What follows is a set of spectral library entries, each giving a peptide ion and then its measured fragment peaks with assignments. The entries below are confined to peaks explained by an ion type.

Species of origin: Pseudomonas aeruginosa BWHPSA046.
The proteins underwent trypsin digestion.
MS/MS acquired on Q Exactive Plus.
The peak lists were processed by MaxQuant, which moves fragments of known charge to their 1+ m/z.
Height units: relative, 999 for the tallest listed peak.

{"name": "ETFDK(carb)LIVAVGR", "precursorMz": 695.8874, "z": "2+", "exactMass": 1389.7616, "mz_values": [102.055, 120.081, 175.119, 203.102, 213.087, 215.113, 228.134, 231.096, 232.140, 263.102, 287.135, 331.208, 360.155, 402.245, 434.202, 475.182, 493.197, 501.314, 614.398, 646.281, 647.269, 727.481, 881.555, 898.586, 996.584, 1013.609, 1143.653, 1160.670], "intensity_values": [27, 413, 105, 71, 132, 29, 32, 79, 316, 79, 35, 164, 75, 571, 51, 179, 36, 806, 999, 97, 40, 827, 92, 110, 178, 129, 76, 58], "label": ["a1", "imm. F", "y1", "a2", "b2-H2O", "y2-NH3", "int. AVG", "b2", "y2", "int. FD", "int. DK(carb)", "y3", "b3-H2O", "y4", "int. FDK(carb)", "b4-H2O", "b4", "y5", "y6", "b5-H2O", "b5-NH3", "y7", "y8-NH3", "y8", "y9-NH3", "y9", "y10-NH3", "y10"]}
Match probability: 90%

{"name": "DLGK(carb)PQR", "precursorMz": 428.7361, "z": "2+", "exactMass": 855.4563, "mz_values": [70.066, 86.097, 88.040, 175.119, 201.123, 229.116, 286.139, 383.203, 400.230, 571.331, 611.325, 628.352], "intensity_values": [29, 247, 61, 128, 999, 188, 71, 54, 836, 33, 295, 483], "label": ["imm. P", "imm. L/I", "a1", "y1", "a2", "b2", "b3", "y3-NH3", "y3", "y4", "y5-NH3", "y5"]}
Match probability: 90%